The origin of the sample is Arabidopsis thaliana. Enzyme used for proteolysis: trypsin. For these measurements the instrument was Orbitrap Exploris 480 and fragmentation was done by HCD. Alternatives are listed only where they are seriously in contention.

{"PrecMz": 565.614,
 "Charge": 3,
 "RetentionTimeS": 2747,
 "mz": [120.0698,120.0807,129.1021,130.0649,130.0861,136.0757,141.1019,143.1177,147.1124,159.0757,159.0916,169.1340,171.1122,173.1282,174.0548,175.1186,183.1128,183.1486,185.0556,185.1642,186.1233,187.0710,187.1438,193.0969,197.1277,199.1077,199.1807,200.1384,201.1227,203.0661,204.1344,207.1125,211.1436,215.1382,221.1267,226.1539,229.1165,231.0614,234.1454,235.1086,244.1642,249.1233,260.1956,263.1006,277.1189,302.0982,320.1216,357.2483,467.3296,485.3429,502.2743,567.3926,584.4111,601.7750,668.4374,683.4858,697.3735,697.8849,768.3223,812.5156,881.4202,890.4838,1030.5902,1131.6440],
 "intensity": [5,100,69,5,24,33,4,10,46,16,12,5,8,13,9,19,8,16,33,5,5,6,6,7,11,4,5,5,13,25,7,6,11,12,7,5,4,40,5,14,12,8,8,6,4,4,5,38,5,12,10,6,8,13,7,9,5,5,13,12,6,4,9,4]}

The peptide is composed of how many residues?
It contains 14 residues.

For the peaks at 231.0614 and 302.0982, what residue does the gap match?
That is a gap of 71.0368, so it matches alanine (A) (residue mass 71.0371).

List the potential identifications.
1) DDADFTW[Dioxidation]EVVKPLK [fairly high, 90%]

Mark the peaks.
immonium F	120.0807
y1-H2O	129.1021
y1-NH3	130.0861
y1	147.1124
internal DA-CO	159.0757
immonium W	159.0916
internal PL-CO	183.1486
internal DA	187.0710
internal EV-CO	201.1227
a2	203.0661
internal PL	211.1436
internal FT-CO	221.1267
internal KP	226.1539
internal EV	229.1165
b2	231.0614
internal DF-CO	235.1086
internal FT	249.1233
y2	260.1956
internal DF	263.1006
b3	302.0982
internal TW[Dioxidation]	320.1216
y3	357.2483
y4-H2O	467.3296
y4	485.3429
y5-NH3	567.3926
y5	584.4111
y6	683.4858
y11 2+	697.3735
y7	812.5156
y8	1030.5902
y9	1131.6440